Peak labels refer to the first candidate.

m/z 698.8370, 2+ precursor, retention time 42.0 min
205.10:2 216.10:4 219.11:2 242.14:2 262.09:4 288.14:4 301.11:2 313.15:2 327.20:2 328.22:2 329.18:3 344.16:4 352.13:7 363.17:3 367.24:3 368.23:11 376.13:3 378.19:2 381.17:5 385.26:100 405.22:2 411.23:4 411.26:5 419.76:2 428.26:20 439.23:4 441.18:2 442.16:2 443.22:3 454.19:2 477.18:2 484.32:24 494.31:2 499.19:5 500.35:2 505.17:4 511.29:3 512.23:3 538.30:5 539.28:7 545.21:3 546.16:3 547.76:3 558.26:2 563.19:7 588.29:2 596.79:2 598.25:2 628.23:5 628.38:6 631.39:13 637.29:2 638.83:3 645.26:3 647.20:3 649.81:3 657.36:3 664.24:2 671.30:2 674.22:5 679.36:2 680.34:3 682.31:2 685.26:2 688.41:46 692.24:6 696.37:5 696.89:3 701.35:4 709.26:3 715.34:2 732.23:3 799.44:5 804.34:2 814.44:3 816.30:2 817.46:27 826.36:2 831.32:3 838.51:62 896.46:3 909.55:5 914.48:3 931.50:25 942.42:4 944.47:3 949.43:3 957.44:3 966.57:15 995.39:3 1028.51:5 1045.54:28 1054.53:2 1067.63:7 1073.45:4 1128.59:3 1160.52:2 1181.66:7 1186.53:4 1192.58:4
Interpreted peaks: 385.26: y3; 484.32: y4; 631.39: y5; 688.41: y6; 817.46: y7; 931.50: y8; 1045.54: y9; 1192.58: y10; 596.79: y10(2+); 205.10: b2; 352.13: b3; 709.26: b6; 367.24: y3-18; 368.23: y3-17; 799.44: y7-18; 914.48: y8-17; 1028.51: y9-17; 288.14: b3-64; 563.19: b5-17; 645.26: b6-64; 692.24: b6-17; 995.39: b9-17; 262.09: internal M(ox)N; 376.13: internal M(ox)NN; 505.17: internal M(ox)NNE
Proposed peptide: GFM(ox)NNEGFVPLR
Posterior probability: 99%
Mass error: -0.8 ppm | Intensity explained: 51% | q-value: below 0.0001 | Precursor neutral mass: 1395.659 Da
Probably co-isolated: VLNTGAPITVPVGR, charge 2, m/z 697.41; its peaks: 327.20: b3; 428.26: y4; 628.38: y6; 838.51: y8; 909.55: y9; 966.57: y10; 1181.66: y12

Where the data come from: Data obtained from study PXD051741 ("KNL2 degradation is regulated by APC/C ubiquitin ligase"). Species: Arabidopsis thaliana. Proteins were subjected to digestion with trypsin. The instrument used was maXis.